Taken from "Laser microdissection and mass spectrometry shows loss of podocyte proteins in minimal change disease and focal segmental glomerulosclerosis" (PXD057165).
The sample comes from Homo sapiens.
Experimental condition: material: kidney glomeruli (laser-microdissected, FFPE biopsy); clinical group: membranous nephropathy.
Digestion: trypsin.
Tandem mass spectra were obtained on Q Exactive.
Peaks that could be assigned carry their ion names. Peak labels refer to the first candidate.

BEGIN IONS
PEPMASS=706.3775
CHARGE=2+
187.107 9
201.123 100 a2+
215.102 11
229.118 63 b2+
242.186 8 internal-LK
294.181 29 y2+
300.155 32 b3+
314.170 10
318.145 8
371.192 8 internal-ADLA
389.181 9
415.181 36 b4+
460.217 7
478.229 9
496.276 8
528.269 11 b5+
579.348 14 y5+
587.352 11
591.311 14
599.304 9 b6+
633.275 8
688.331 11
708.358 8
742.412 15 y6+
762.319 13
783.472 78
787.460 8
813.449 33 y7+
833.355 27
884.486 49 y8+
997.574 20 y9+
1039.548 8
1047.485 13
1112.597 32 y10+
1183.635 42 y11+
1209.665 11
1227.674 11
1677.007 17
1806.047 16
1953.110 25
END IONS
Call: DLADLAAYTALKF [secure]
Mods: none; Chemical formula: C66H102N14O20; Monoisotopic mass: 1410.7395 Da; Precursor error: +0.7 ppm; Bonds covered: 8 of 12; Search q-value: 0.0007; Organism: Homo sapiens; Measured neutral mass: 1410.740 Da; Peptide ends: one end was not made by the enzyme